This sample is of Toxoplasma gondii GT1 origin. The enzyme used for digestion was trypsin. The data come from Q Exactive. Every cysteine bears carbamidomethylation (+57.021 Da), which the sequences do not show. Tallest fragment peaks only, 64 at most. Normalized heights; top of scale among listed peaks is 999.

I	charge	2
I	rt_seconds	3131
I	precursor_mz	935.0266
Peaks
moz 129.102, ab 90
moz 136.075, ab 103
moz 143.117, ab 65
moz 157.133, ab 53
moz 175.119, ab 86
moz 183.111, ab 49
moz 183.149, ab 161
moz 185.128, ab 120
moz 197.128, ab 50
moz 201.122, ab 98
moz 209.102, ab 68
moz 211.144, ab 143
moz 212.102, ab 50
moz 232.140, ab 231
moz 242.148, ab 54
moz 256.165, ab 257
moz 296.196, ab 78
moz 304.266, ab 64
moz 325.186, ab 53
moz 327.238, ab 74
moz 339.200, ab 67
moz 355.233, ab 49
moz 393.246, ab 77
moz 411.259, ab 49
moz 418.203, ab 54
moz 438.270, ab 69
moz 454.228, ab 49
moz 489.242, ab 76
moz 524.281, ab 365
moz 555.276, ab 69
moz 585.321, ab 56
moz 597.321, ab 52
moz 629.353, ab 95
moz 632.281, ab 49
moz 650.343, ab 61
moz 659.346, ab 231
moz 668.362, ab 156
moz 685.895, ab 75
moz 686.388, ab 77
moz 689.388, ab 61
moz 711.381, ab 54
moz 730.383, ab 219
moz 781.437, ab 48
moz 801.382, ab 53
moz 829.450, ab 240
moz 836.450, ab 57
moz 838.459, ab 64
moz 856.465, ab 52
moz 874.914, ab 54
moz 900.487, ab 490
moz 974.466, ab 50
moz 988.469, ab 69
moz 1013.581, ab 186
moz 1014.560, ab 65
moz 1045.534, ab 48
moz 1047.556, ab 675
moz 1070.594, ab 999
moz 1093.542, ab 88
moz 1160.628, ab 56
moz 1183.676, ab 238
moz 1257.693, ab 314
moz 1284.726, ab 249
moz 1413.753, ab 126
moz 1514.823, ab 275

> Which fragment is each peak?
157.133 a2+
175.119 y1+
183.111 VT-H2O internal
185.128 b2+
201.122 VT internal
232.140 y2+
242.148 AAV internal
256.165 b3+
327.238 a4+
355.233 b4+
418.203 y4+
438.270 b5-H2O+
489.242 y5+
585.321 b6+
659.346 y7+
668.362 b7-H2O+
730.383 y8+
781.437 b8-H2O+
829.450 y9+
838.459 b9-H2O+
900.487 y10+
1070.594 y12+
1183.676 y13+
1284.726 y14+
1514.823 y16+

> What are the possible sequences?
1. IAAVTETIGIAVAGLAADGR: 99%

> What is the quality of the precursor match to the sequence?
Taking 935.0256 as the calculated m/z, the error equals +1.0 ppm.

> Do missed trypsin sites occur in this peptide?
No missed cleavages.

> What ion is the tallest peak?
m/z 1070.594 is assigned as y12+, that is, the last 12 residues (GIAVAGLAADGR), charge 1+.

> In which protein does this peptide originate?
Proteasome subunit alpha type (TGGT1_216450, S7VUL7), residues 67 to 86.